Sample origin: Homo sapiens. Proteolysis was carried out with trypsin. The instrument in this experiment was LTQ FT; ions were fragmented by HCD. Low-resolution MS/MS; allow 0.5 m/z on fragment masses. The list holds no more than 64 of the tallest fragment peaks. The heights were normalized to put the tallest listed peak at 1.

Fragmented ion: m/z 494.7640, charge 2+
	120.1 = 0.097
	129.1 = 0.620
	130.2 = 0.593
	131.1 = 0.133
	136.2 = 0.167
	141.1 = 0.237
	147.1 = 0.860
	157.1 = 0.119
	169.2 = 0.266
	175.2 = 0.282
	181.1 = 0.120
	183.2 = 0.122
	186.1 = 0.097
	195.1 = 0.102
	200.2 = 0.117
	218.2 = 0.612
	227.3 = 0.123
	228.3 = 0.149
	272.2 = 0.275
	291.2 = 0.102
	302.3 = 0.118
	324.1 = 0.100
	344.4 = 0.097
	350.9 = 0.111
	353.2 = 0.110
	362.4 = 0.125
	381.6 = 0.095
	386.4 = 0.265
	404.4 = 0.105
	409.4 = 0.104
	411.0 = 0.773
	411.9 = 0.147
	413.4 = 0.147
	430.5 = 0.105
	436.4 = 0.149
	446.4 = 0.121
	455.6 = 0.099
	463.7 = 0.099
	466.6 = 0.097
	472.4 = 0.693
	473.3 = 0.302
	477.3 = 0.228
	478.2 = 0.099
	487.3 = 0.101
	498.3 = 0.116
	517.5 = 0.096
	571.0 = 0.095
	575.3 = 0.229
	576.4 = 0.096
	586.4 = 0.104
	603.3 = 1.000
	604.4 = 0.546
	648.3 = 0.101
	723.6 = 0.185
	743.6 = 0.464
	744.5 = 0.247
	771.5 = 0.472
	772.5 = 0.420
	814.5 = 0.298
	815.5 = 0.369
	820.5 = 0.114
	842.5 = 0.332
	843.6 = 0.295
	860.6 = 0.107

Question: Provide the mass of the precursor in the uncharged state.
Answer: 987.513 Da, found by subtracting 1.00728 from the m/z and multiplying the difference by 2.

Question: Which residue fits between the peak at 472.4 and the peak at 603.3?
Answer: Subtraction gives 130.9, which matches the residue mass of methionine (M) (131.0).

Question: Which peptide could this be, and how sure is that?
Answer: RVSEMPAAK
Est. probability: 0.99

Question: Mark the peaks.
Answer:
147.1	y1 +K
218.2	y2 +A
386.4	y4 +PA
517.5	y5 +M
472.4	b4
603.3	b5 +M
771.5	b7 +PA
842.5	b8 +A
200.2	y2-H2O
586.4	b5-NH3
228.3	a2
129.1	a1 or y1-H2O
814.5	y8-H2O or a8
473.3	b4+i

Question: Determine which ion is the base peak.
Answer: For m/z 603.3, the assignment is b5: the first 5 residues (RVSEM), charge 1+.

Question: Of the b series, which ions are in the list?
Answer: b4, b5, b7 and b8.